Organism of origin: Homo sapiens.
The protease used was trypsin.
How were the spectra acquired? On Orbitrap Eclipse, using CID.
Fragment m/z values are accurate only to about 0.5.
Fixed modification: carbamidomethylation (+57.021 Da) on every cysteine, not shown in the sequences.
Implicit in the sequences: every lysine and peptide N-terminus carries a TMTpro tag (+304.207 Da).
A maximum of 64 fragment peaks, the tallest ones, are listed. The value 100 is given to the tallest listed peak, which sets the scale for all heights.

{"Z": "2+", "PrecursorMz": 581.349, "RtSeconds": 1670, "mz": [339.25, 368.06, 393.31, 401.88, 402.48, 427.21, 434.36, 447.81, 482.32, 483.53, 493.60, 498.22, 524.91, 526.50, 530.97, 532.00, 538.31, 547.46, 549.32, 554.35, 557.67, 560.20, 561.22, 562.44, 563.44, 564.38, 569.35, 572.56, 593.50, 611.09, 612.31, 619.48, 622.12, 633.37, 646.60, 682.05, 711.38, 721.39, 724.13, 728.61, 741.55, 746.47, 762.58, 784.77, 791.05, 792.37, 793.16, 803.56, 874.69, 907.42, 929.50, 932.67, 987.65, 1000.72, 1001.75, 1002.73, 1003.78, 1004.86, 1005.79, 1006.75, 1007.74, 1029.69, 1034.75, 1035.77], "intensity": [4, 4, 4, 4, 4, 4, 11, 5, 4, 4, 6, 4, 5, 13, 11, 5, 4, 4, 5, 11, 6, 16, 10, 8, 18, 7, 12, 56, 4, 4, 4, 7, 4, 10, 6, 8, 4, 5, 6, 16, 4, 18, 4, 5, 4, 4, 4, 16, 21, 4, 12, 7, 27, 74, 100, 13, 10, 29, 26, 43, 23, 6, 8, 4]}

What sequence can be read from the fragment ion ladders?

The precursor ion (m/z 581.349, charge 2+) has a neutral mass of 1160.683 Da.

From the N-terminus, the b series, with one proton (1.007) as its origin:
b1 434.36: +433.35 = E with the terminal +304.21
b2 562.44: +128.08 = Q
b3 633.37: +70.93 = A
b4 746.47: +113.10 = L/I
b5 803.56: +57.09 = G
b6 874.69: +71.13 = A
b7 987.65: +112.96 = L/I
From the final b ion to the full peptide (MH+, water subtracted): 156.03 = R

Spectrum assigned to EQAIGAIR (calc. 1160.684 Da). The masses do not tell L from I, so that choice is not read from the ladders.

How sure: strong
Fragment matches:
* 434.36 = b1
* 562.44 = b2
* 572.56 = precursor-H2O++
* 633.37 = b3
* 728.61 = y7
* 746.47 = b4
* 803.56 = b5
* 874.69 = b6
* 987.65 = b7